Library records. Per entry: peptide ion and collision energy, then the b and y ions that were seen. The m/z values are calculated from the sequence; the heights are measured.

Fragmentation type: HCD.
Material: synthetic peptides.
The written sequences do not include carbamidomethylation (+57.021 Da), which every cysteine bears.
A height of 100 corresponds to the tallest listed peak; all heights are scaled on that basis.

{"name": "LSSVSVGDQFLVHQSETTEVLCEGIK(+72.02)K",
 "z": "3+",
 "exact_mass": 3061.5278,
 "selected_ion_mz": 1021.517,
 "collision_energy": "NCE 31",
 "data": [[147.113,26,"y1"],[201.123,26,"b2"],[288.155,17,"b3"],[347.229,38,"y2"],[387.224,21,"b4"],[403.707,4,"y6 2+"],[460.313,5,"y3"],[474.256,14,"b5"],[509.784,3,"y8 2+"],[517.334,22,"y4"],[573.324,13,"b6"],[624.829,3,"y10 2+"],[646.377,17,"y5"],[685.359,2,"b13 2+"],[739.874,1,"y12 2+"],[792.904,1,"b15 2+"],[873.431,4,"b9"],[907.950,5,"b17 2+"],[1022.995,100,"b19 2+"],[1133.584,1,"b11"],[1217.102,13,"y20 2+"],[1232.652,3,"b12"],[1245.613,2,"y21 2+"],[1273.608,2,"b23 2+"],[1295.147,6,"y22 2+"],[1302.118,6,"b24 2+"],[1358.660,10,"b25 2+"],[1369.711,4,"b13"],[1388.197,1,"y24 2+"],[1713.844,1,"b16"],[1929.959,1,"y16"]]}

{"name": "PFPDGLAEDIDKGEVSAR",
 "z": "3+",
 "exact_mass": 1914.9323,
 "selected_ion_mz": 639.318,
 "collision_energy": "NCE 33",
 "data": [[175.119,5,"y1"],[245.128,26,"b2"],[246.156,2,"y2"],[333.188,6,"y3"],[373.711,6,"y7 2+"],[431.225,4,"y8 2+"],[432.257,10,"y4"],[487.767,4,"y9 2+"],[545.280,6,"y10 2+"],[561.299,4,"y5"],[609.802,5,"y11 2+"],[618.321,30,"y6"],[627.314,1,"b6"],[645.320,17,"y12 2+"],[701.862,6,"y13 2+"],[730.373,38,"y14 2+"],[746.416,23,"y7"],[787.886,34,"y15 2+"],[827.393,10,"b8"],[836.413,100,"y16 2+"],[861.442,24,"y8"],[909.947,7,"y17 2+"],[942.420,2,"b9"],[974.527,14,"y9"],[1055.504,1,"b10"],[1089.553,20,"y10"],[1218.596,23,"y11"],[1289.633,29,"y12"],[1402.717,2,"y13"],[1459.739,4,"y14"],[1574.766,3,"y15"]]}

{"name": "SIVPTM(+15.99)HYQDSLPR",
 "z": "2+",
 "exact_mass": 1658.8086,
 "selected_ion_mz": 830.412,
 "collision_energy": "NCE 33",
 "data": [[175.119,10,"y1"],[201.123,100,"b2"],[272.172,24,"y2"],[300.192,10,"b3"],[385.256,4,"y3"],[472.288,56,"y4"],[508.251,21,"y8 2+"],[581.769,14,"y9 2+"],[587.315,15,"y5"],[632.293,15,"y10 2+"],[680.819,90,"y11 2+"],[715.373,30,"y6"],[730.354,20,"y12 2+"],[878.437,48,"y7"],[945.450,2,"b8"],[1015.496,54,"y8"],[1162.531,5,"y9"],[1188.535,3,"b10"],[1263.579,8,"y10"],[1360.631,50,"y11"],[1459.700,3,"y12"]]}